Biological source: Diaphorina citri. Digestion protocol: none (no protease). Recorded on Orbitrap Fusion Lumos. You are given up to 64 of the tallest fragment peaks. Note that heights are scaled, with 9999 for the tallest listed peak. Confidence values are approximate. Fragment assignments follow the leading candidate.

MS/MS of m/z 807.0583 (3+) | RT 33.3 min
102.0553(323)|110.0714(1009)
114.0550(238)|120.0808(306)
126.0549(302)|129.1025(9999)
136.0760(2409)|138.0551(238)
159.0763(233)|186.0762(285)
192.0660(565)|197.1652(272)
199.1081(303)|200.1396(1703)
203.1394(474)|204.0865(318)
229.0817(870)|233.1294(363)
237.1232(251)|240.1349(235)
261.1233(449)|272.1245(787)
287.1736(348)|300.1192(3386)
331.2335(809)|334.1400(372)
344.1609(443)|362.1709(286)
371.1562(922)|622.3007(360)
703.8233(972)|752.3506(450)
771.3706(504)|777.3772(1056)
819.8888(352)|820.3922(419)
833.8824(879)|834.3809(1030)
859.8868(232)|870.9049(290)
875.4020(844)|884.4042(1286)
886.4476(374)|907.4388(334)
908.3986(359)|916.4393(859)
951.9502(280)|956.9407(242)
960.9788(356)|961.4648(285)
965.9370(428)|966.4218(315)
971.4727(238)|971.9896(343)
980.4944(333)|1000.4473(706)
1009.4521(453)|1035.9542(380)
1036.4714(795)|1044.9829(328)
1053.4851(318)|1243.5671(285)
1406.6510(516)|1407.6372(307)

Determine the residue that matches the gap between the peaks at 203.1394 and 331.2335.
The residue matching the gap of 128.0941 is lysine (K), residue mass 128.0950.

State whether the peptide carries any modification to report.
Yes, record acetylation on the N-terminus.

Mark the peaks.
102.0553  imm E
114.0550  b1
136.0760  imm Y
159.0763  int. SA
200.1396  int. AK
203.1394  y2
229.0817  b2
233.1294  int. YP-CO
261.1233  int. YP
272.1245  a3
287.1736  int. AKS
300.1192  b3
331.2335  y3
344.1609  int. PYT-H2O
362.1709  int. PYT
371.1562  b4
703.8233  b13^2+
752.3506  b14^2+
833.8824  b15^2+
834.3809  b15^2+ iso1
875.4020  b16-H2O^2+
884.4042  b16^2+
886.4476  b9
951.9502  y17-H2O^2+
956.9407  b17-H2O^2+
965.9370  b17^2+
1000.4473  b18-H2O^2+
1009.4521  b18^2+
1243.5671  b12
1406.6510  b13

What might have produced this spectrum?
[+42.0106]-ADAAKSSGRPMEYPYTYSAKLA
Assignment confidence: near certain

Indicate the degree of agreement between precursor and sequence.
The m/z calculates to 807.0581, so the error is +0.2 ppm.

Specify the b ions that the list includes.
b1, b2, b3, b4, b9, b12, b13, b14, b15, b16, b17 and b18.

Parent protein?
Uncharacterized protein LOC103511547 (LOC103511547, A0A1S4EEK5), residues 2 to 23.

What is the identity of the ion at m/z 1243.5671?
The peak at m/z 1243.5671 is b12: the first 12 residues (ADAAKSSGRPME), charge 1+.